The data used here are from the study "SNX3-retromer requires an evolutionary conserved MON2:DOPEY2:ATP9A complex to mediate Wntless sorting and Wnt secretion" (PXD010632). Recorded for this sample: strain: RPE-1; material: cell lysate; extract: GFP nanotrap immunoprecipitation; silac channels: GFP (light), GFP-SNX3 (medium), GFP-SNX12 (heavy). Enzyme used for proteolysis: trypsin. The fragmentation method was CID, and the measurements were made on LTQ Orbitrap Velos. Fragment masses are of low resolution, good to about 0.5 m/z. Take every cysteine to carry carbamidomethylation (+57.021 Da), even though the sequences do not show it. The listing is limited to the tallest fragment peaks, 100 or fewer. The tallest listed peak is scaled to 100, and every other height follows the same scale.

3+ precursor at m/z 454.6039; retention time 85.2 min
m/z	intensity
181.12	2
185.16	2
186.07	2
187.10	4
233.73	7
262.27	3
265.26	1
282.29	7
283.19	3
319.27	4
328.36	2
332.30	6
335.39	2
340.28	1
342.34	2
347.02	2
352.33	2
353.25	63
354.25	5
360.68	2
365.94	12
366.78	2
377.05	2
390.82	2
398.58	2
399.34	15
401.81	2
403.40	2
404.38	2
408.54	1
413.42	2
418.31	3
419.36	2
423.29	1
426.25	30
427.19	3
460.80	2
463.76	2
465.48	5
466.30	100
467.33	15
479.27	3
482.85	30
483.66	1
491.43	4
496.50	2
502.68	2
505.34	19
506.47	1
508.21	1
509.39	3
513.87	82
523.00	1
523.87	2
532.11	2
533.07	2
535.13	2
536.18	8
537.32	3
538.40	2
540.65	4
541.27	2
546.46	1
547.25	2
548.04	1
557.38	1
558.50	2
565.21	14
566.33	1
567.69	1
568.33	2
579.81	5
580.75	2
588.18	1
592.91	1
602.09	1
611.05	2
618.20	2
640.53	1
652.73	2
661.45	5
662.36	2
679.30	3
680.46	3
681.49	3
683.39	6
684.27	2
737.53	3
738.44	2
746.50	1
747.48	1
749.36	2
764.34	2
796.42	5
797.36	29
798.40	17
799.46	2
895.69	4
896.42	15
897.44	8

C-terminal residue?
R, that is, arginine.

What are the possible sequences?
K(+4.03)GAAFGFNVIATR(+6.02) (98%)

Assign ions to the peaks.
181.12 y1; 282.29 y2; 332.30 b4; 353.25 y3; 354.25 y3 iso1; 399.34 b8++; 466.30 y4; 467.33 y4 iso1; 479.27 b5; 505.34 b10++; 536.18 b6; 537.32 b6 iso1; 565.21 y5; 566.33 y5 iso1; 679.30 y6; 683.39 b7; 684.27 b7 iso1; 797.36 b8; 798.40 b8 iso1; 896.42 b9; 897.44 b9 iso1

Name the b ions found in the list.
b4, b5, b6, b7, b8, b9 and b10.

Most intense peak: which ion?
m/z 466.30 represents y4, namely the last 4 residues (IATR), charge 1+.